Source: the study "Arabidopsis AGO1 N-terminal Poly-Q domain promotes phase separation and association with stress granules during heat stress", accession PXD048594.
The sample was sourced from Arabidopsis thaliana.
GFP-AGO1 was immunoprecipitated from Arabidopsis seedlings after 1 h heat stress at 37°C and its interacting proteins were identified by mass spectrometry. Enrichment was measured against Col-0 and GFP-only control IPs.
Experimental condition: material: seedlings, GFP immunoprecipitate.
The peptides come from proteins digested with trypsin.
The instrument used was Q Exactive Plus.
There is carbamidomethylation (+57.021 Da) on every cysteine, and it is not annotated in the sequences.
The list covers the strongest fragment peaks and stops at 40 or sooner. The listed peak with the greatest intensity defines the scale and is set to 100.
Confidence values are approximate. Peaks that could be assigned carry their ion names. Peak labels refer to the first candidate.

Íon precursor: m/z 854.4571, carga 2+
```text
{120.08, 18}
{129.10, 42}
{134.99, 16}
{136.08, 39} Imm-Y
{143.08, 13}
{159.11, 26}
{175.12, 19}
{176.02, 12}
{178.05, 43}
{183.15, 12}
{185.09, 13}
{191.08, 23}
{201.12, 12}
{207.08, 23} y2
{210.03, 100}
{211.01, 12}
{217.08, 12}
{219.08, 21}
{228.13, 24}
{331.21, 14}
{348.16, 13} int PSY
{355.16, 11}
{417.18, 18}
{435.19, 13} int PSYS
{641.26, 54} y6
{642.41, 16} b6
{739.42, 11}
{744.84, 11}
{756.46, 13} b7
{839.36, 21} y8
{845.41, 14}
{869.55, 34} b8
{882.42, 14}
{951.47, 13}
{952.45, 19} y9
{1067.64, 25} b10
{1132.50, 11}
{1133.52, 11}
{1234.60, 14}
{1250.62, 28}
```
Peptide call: VKTTVINLPTPSYSMG - 90%
Modified residues: none; Chemical formula: C76H126N18O24S; Error: +4.9 ppm; Share of listed intensity explained: 32%; Neutral mass: 1706.900 Da; Order taken from the database: V1-I6, P9-T10, P11-S14, M15-G16